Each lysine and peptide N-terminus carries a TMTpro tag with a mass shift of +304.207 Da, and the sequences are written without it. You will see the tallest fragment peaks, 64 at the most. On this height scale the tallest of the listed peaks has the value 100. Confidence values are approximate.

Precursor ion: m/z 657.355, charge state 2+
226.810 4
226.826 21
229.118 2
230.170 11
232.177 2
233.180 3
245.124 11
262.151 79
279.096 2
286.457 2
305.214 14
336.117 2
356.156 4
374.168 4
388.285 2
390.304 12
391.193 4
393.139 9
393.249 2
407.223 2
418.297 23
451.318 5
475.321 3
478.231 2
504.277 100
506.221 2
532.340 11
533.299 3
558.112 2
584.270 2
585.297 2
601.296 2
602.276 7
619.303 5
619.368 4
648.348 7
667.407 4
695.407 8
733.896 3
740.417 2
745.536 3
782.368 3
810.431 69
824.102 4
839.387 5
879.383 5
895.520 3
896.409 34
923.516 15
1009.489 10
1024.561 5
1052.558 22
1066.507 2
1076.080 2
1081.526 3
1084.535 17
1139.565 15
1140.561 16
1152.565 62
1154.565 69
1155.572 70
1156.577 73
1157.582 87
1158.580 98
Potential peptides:
* LGGYDLESR [99%]
PTMs: only the fixed ones | Formula: C51[13C]7H93N13[15N]2O19 | Calculated mass: 1312.6948 Da | Intensity explained: 43% | Cleavages seen: 7 of 8 | From protein: ABC transporter, ATP-binding protein (Bd1414, Q6MN48) | Position in protein: 133-141 | Taxon: Bdellovibrio bacteriovorus
Marked peaks: y2 = 262.15; y3 = 391.19; y4 = 504.28; y5 = 619.30; y6 = 782.37; y7 = 839.39; y8 = 896.41; b1 = 418.30; b2 = 475.32; b3 = 532.34; b4 = 695.41; b5 = 810.43; b6 = 923.52; b7 = 1052.56; y2-17 = 245.12; y3-17 = 374.17; y5-18 = 601.30; y5-17 = 602.28; y8-17 = 879.38; a1 = 390.30; a4 = 667.41; a6 = 895.52; a7 = 1024.56; parent-18^2 = 648.35; internal GYD = 336.12; internal GGYD = 393.14; tag ion = 305.21

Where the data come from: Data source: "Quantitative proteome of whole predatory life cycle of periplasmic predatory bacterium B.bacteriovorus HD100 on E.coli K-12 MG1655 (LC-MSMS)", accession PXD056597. The sample was obtained from Bdellovibrio bacteriovorus HD100. Proteins were proteolysed with trypsin. Run on Orbitrap Fusion Lumos.